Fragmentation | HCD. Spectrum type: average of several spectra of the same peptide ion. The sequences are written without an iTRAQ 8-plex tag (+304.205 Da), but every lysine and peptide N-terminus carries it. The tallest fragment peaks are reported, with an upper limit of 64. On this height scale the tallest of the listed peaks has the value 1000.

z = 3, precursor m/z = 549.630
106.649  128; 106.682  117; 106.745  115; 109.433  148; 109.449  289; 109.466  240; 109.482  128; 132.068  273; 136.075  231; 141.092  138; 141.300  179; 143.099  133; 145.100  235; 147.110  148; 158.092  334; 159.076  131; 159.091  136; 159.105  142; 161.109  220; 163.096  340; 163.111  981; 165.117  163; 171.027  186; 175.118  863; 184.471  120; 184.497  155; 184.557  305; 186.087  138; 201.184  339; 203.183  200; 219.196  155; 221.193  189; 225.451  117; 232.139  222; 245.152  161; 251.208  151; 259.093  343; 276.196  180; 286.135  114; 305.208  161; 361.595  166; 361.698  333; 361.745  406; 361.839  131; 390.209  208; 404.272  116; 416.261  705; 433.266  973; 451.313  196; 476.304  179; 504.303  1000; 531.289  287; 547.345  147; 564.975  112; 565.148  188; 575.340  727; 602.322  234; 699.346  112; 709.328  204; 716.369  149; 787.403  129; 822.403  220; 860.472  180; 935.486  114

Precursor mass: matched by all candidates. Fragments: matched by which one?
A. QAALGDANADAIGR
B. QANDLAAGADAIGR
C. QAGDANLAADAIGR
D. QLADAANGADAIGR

Option: A; peptide: QAALGDANADAIGR. Matched ions (b and y): 11 for A, 7 for B, 7 for C and 6 for D.

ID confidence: near certain
What each peak is:
m/z 175.118: y1 +R
m/z 232.139: y2 +G
m/z 416.261: y4 +AI
m/z 531.289: y5 +D
m/z 602.322: y6 +A
m/z 716.369: y7 +N
m/z 787.403: y8 +A
m/z 433.266: b1 +Q
m/z 504.303: b2 +A
m/z 575.340: b3 +A
m/z 860.472: b6 +LGD
m/z 158.092: y1-NH3
m/z 699.346: y7-NH3
m/z 476.304: a2
m/z 547.345: a3
m/z 286.135: int LGD
m/z 305.208: intact tag